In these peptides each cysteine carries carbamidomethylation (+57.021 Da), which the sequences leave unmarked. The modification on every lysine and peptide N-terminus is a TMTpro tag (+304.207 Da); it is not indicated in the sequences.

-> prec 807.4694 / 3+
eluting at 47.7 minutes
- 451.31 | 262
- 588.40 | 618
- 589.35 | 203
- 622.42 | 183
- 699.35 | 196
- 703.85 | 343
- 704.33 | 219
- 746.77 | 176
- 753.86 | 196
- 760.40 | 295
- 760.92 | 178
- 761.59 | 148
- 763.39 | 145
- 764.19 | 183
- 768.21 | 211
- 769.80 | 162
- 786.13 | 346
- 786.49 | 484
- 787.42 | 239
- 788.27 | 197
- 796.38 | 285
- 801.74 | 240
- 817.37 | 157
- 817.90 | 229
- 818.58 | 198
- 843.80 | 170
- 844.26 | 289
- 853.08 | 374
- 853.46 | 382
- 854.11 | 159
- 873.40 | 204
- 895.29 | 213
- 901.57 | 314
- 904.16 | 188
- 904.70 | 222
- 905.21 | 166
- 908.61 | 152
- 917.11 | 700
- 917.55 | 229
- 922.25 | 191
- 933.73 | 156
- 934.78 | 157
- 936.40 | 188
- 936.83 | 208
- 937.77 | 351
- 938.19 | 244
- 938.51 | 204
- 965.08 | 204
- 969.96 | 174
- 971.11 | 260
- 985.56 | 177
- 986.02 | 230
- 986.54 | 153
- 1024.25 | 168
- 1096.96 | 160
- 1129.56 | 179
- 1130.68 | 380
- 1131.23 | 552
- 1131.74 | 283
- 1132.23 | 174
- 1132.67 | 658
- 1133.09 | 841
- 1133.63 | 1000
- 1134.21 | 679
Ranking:
* KSQQYYLNAQHK (confidence 0.99)
Modified residues: only the fixed ones; Theoretical neutral mass: 2419.3794 Da; Bonds covered: 7 of 11; Neutral mass: 2419.386 Da
Assignments: 451.31 (y1), 588.40 (y2), 622.42 (b5++), 703.85 (b6++), 760.40 (b7++), 801.74 (p-H2O+++), 817.37 (b8++), 853.46 (b9++), 901.57 (y5), 917.11 (b10++), 985.56 (b11++)

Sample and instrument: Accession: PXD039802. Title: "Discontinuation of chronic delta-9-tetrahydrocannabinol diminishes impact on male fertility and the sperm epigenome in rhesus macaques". Sampled organism(s): Macaca mulatta. Experimental condition: run type: fraction series; material: seminal fluid; mixed conditions: pre-THC, moderate THC, heavy THC and post-discontinuation samples plus pooled reference. The proteins had been digested by trypsin. Run on Orbitrap Fusion. Expect fragment mass errors of up to 0.5 m/z.